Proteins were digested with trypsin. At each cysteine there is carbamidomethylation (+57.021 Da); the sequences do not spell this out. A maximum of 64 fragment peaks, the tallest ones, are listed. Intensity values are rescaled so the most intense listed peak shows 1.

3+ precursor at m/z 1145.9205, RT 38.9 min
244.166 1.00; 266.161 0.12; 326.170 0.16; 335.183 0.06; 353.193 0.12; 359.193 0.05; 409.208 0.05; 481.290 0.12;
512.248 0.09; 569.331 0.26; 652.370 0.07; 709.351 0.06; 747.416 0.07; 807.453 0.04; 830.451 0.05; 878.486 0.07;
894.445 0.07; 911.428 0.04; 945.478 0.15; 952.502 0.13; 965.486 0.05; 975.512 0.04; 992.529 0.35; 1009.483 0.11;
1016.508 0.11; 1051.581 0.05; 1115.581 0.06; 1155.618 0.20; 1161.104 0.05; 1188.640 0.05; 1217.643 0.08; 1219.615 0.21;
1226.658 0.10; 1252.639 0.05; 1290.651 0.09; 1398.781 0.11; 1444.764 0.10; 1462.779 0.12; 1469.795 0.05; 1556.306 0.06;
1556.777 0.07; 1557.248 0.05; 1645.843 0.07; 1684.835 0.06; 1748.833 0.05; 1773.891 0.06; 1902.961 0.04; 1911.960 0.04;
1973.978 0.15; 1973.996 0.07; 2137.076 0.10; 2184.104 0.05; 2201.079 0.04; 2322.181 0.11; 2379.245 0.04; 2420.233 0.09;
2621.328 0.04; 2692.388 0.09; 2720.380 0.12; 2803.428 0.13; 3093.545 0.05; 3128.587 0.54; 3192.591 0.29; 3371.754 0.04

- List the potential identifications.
  KHSKPTQANPQGGISNQEAPIHVSNVM[Oxidation]PLDPK
Match probability: 99%

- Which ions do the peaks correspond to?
  - y2, 244.17
- y3, 359.19
- y5, 569.33
- y9, 1016.51
- y10, 1115.58
- y11, 1252.64
- y13, 1462.78
- b2, 266.16
- b3, 353.19
- b4, 481.29
- b7, 807.45
- b8, 878.49
- b9, 992.53
- b11, 1217.64
- b14, 1444.76
- b16, 1645.84
- b17, 1773.89
- b18, 1902.96
- b19, 1973.98
- b21, 2184.10
- b22(2+), 1161.10
- b23, 2420.23
- b25, 2621.33
- b26, 2720.38
- b30, 3192.59
- y6-CH4SO, 652.37
- y10-CH4SO, 1051.58
- y11-CH4SO, 1188.64
- y13-CH4SO, 1398.78
- y21-H2O, 2201.08
- b3-H2O, 335.18
- b9-NH3, 975.51
- b27-CH4SO, 2803.43
- b30-CH4SO, 3128.59
- a26, 2692.39
- internal PLD, 326.17
- internal PTQAN, 512.25

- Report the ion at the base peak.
  The identity of the m/z 244.166 peak is y2: the last 2 residues (PK), charge 1+.

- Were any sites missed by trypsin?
  Yes, 1; the enzyme did not cut after K1.